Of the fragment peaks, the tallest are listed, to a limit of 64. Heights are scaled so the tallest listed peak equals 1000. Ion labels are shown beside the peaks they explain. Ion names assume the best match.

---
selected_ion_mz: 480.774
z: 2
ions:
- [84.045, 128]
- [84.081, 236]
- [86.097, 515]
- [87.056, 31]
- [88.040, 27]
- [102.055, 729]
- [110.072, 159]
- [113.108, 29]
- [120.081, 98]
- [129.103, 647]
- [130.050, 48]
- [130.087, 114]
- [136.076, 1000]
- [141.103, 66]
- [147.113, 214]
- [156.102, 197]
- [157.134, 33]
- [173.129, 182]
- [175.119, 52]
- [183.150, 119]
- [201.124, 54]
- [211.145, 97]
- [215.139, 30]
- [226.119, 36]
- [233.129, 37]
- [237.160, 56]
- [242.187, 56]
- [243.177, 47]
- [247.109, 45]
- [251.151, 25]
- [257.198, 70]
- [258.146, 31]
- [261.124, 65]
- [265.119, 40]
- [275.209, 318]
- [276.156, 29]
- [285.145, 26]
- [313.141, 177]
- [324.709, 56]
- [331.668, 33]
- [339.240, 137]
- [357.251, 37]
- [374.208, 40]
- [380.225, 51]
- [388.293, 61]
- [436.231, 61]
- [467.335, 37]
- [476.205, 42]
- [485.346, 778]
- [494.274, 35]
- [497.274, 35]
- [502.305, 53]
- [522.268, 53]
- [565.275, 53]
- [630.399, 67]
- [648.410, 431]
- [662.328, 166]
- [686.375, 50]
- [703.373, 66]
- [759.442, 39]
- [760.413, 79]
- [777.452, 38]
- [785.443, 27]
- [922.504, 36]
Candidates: none found
Measured neutral mass: 959.533 Da

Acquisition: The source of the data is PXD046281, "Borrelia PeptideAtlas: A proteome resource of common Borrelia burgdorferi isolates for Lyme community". The material is from Borreliella burgdorferi. Recorded for this sample: run type: fraction series; strain: B31-5A4; extract: total proteome, high pH reversed-phase fractionation; fraction: fraction 8.